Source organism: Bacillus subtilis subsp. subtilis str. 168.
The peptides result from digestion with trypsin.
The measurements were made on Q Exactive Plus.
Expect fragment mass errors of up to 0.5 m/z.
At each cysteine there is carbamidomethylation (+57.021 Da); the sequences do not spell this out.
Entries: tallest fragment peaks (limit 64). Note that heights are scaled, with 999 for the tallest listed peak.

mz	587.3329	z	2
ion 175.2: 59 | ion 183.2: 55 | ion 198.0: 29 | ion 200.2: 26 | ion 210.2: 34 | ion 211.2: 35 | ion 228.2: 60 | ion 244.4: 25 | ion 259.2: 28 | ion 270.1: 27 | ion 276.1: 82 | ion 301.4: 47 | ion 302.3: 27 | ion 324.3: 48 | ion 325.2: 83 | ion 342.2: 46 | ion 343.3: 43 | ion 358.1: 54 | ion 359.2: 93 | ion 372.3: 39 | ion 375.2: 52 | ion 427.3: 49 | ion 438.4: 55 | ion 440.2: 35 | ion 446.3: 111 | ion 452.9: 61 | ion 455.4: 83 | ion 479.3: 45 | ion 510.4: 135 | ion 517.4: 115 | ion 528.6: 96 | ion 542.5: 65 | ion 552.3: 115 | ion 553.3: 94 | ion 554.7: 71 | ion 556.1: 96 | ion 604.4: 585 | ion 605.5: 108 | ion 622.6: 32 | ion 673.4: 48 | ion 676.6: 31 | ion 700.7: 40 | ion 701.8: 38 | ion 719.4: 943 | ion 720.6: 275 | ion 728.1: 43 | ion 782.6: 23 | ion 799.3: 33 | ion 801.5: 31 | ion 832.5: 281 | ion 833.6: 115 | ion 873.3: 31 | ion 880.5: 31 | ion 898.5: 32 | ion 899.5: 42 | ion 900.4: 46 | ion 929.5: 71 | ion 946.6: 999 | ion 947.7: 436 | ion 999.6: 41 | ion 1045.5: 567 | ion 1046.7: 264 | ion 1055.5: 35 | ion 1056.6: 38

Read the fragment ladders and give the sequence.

The precursor, m/z 587.3329 with charge state 2+, has neutral mass 1172.651 Da.

y series, read from the C-terminus, beginning at water plus a proton (19.018):
y1 175.2: +156.2 = R
y2 276.1: +100.9 = T
y3 375.2: +99.1 = V
y4 446.3: +71.1 = A
y5 517.4: +71.1 = A
y6 604.4: +87.0 = S
y7 719.4: +115.0 = D
y8 832.5: +113.1 = L/I
y9 946.6: +114.1 = N
y10 1045.5: +98.9 = V
Difference between MH+ and the last y ion: 128.2 = K/Q

Start at 1.007 (a proton) and follow the b series from the N-terminus:
b2 228.2: +227.2 = maybe A + R, or K/Q + V, or L/I + N; order not shown
b3 342.2: +114.0 = N
b4 455.4: +113.2 = L/I
b? 898.5: +443.1 = a stretch of undetermined residues
b? 999.6: +101.1 = T
Final b -> MH+ less water: 156.0 = R

Assigned peptide KVNIDSAAVTR, theoretical mass 1172.651 Da. Note that the steps do not separate L from I or K from Q.

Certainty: 0.99
Peak identities:
| m/z | ion |
|---|---|
| 175.2 | y1 |
| 276.1 | y2 |
| 375.2 | y3 |
| 446.3 | y4 |
| 517.4 | y5 |
| 604.4 | y6 |
| 719.4 | y7 |
| 832.5 | y8 |
| 946.6 | y9 |
| 1045.5 | y10 |
| 228.2 | b2 |
| 342.2 | b3 |
| 455.4 | b4 |
| 898.5 | b9 |
| 999.6 | b10 |
| 929.5 | y9-NH3 |
| 210.2 | b2-H2O |
| 211.2 | b2-NH3 |
| 324.3 | b3-H2O |
| 325.2 | b3-NH3 |
| 438.4 | b4-NH3 |
| 552.3 | b5-H2O |
| 880.5 | b9-H2O |
| 200.2 | a2 |
| 427.3 | a4 |
| 605.5 | y6 isotope |
| 720.6 | y7 isotope |
| 833.6 | y8 isotope |
| 947.7 | y9 isotope |
| 1046.7 | y10 isotope |